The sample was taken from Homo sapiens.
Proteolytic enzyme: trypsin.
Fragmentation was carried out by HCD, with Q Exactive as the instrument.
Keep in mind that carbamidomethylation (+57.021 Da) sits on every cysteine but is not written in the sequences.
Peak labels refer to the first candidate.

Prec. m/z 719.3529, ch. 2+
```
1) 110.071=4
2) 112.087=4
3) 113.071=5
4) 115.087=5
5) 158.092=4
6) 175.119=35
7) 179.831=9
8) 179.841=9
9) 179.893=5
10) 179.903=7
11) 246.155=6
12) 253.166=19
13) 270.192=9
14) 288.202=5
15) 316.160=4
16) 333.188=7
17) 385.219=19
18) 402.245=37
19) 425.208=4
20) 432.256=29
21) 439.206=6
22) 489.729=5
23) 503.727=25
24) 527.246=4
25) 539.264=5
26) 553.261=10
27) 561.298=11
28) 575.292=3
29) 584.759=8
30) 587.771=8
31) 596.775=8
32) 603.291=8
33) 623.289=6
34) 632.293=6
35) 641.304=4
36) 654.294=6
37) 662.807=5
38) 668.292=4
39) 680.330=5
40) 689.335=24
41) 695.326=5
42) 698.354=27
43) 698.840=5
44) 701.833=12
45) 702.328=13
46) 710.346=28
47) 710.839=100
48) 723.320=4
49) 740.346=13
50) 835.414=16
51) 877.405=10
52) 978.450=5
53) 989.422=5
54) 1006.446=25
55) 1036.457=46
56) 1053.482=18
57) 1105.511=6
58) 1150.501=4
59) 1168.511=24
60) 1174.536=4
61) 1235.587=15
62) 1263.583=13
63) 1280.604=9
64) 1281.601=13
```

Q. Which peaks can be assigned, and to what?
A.
mz,ion
110.071,immonium H
112.087,immonium R-NH3
158.092,y1-NH3
175.119,y1
246.155,y2
253.166,b2-NH3
270.192,b2
316.160,y3-NH3
333.188,y3
385.219,b3
432.256,y4
439.206,b6 2+
503.727,b7 2+
527.246,y8 2+
553.261,b8 2+
561.298,y5
575.292,a4
584.759,y9 2+
587.771,b9-H2O 2+
596.775,b9 2+
603.291,b4
623.289,b10-H2O 2+
632.293,b10 2+
654.294,y10-NH3 2+
662.807,y10 2+
698.354,y6
710.346,precursor-H2O 2+
710.839,precursor-NH3 2+
723.320,b5-NH3
740.346,b5
835.414,y7
877.405,b6
978.450,a7
989.422,b7-NH3
1006.446,b7
1036.457,y8-NH3
1053.482,y8
1105.511,b8
1150.501,y9-H2O
1168.511,y9
1174.536,b9-H2O
1235.587,a10
1263.583,b10

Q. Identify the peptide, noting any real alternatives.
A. LRDW[Dioxidation]HHEVSAR
Estimated probability: 90%

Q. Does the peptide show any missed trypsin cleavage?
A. Cleavage did not occur after R2; the total is 1.